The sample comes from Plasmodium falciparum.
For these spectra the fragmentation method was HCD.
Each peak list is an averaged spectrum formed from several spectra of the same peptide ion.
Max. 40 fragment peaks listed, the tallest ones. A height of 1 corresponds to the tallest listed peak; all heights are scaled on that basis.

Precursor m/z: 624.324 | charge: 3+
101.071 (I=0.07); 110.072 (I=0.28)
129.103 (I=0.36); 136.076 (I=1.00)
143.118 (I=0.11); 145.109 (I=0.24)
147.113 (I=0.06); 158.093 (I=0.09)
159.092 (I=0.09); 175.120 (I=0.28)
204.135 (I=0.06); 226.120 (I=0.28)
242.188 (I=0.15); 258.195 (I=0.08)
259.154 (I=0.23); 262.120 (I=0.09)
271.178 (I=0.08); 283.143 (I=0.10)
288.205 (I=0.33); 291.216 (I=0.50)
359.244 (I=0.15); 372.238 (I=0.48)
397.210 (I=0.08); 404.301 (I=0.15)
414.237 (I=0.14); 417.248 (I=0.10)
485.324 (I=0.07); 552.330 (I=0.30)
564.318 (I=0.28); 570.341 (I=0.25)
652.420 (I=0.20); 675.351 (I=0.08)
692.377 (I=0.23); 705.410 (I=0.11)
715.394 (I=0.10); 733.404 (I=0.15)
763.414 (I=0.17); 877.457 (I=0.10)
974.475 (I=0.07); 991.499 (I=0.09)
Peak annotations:
175.120  y1
288.205  y2
417.248  y3
564.318  y4
692.377  y5
763.414  y6
877.457  y7
991.499  y8
259.154  b1
372.238  b2
570.341  b4
733.404  b5
158.093  y1-NH3
271.178  y2-NH3
675.351  y5-NH3
974.475  y8-NH3
552.330  b4-H2O
715.394  b5-H2O
705.410  a5
262.120  int. FN
101.071  immonium Q
136.076  immonium Y
145.109  intact tag
Candidate sequences: {"(+144.10)-NLPTYFNNAQFELR": "99%"}
Modified residues: an iTRAQ 4-plex tag on the N-terminus
Molecular formula: C83[13C]3H127N22[15N]O24
Theoretical neutral mass: 1869.9495 Da
Share of listed intensity explained: 63%
Order taken from the database: P3-T4